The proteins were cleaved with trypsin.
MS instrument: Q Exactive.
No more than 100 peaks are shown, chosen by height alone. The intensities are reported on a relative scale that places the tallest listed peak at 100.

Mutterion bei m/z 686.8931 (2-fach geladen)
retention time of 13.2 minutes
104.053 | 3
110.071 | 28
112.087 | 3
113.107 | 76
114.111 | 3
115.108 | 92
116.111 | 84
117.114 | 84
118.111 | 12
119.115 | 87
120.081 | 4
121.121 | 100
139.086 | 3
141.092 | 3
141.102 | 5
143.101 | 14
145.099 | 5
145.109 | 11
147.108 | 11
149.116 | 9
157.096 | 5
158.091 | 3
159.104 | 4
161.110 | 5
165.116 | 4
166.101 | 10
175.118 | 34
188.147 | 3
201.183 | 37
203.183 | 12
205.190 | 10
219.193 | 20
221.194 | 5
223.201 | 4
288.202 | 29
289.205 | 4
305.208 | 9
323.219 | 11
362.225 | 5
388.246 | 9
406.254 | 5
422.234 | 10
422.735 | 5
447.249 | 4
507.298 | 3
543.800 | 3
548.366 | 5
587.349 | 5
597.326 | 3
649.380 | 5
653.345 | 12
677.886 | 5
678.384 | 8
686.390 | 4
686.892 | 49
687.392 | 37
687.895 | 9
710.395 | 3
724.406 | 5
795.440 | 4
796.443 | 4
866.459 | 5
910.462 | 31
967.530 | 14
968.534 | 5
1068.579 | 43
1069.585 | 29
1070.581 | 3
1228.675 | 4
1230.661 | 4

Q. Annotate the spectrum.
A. 175.12 -> y1, 288.20 -> y2, 587.35 -> y5, 724.41 -> y6, 795.44 -> y7, 967.53 -> y9, 406.25 -> b1, 649.38 -> b4, 422.23 -> b6 2+, 158.09 -> y1-NH3, 677.89 -> prec-H2O 2+, 678.38 -> prec-NH3 2+, 686.89 -> prec 2+, 110.07 -> immonium H, 112.09 -> immonium R-NH3, 113.11 -> reporter, 114.11 -> reporter, 115.11 -> reporter, 116.11 -> reporter, 117.11 -> reporter, 118.11 -> reporter, 119.12 -> reporter, 121.12 -> reporter, 289.21 -> y2 iso1, 422.74 -> b6 2+ iso1, 687.39 -> prec 2+ iso1, 687.90 -> prec 2+ iso2, 968.53 -> y9 iso1

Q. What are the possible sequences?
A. (+304.21)-TTAAHGLELR
Posterior probability: 99%
Alternatives: nothing close

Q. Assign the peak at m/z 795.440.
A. At m/z 795.440 the ion is y7, which denotes the last 7 residues (AHGLELR), charge 1+.

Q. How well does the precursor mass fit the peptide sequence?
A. The calculated m/z is 686.8961, so the error is -4.4 ppm.

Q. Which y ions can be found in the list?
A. y1, y2, y5, y6, y7 and y9.